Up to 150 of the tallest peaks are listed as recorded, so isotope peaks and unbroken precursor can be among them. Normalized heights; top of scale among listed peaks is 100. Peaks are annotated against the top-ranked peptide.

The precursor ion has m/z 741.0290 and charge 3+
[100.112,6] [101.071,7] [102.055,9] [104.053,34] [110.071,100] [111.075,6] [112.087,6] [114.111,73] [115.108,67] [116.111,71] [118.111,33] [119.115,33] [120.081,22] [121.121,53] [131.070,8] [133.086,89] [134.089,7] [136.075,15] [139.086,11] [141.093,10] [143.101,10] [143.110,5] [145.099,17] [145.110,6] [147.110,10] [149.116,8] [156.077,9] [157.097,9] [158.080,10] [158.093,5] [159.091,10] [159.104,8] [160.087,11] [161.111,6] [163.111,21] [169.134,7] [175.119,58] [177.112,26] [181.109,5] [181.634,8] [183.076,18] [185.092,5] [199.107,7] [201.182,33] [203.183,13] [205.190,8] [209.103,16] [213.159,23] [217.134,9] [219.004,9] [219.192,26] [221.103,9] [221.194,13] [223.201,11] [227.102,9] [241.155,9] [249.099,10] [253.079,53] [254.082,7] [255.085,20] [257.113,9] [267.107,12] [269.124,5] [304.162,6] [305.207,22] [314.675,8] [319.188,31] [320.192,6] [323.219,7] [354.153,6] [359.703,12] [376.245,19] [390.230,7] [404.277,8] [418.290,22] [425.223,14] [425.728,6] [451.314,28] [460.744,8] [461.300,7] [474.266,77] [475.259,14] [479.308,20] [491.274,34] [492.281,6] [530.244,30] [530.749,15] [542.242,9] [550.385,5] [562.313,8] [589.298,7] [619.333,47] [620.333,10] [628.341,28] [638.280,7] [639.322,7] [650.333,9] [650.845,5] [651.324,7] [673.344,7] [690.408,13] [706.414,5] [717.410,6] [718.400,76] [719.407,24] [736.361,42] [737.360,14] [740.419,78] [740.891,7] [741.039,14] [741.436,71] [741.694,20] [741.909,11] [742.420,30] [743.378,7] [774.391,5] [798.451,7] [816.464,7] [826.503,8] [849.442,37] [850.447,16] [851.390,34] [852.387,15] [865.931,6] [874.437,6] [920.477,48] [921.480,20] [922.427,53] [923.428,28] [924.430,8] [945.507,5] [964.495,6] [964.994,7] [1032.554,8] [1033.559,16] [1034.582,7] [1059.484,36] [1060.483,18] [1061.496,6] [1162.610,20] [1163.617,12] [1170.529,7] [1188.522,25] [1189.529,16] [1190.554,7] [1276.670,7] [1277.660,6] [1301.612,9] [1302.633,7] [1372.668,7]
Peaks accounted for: imm(H) (110.07), y4 (474.27), b5 (718.40), tag reporter (114.11), tag reporter (116.11), tag reporter (115.11), y1 (175.12), y8 (922.43), tag reporter (121.12), b7 (920.48), b4 (619.33), y6 (736.36), b6 (849.44), y9 (1059.48), b2 (491.27), imm(M) (104.05), y7 (851.39), tag reporter (118.11), tag reporter (119.12), y9(2+) (530.24), y8+i (923.43), y10 (1188.52), b5+i (719.41), b7+i (921.48), b9 (1162.61), b1 (376.25), y9+i (1060.48), b8 (1033.56), internal HA (209.10), b6+i (850.45), y10+i (1189.53), y9(2+)+i (530.75), y7+i (852.39), y6+i (737.36), a5 (690.41), internal EH (267.11), b9+i (1163.62), b4+i (620.33), internal EH-H2O (249.10), y11 (1301.61), imm(E) (102.06), internal GV (157.10), b10(2+) (650.33), b3 (562.31), y8+2i (924.43), y5 (589.30), b12(2+) (743.38), y12 (1372.67), y10-H2O (1170.53), imm(R-NH3) (112.09), b2+i (492.28), y2 (304.16), imm(H)+i (111.08), y1-NH3 (158.09), internal HA-CO (181.11)
Call: [+304.2054]-ADAGVMAIEHADFDGIER
Certainty: 0.99
PTMs: an iTRAQ 8-plex tag on the N-terminus | Calculated mass: 2220.0788 Da | Explained intensity: 53% | Backbone bonds with an ion: 16 of 17 | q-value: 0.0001 | Precursor neutral mass: 2220.065 Da | Termini: one end was not made by the enzyme

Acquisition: Organism(s): Penaeus vannamei. Proteins were subjected to digestion with trypsin. Data were collected on Q Exactive HF.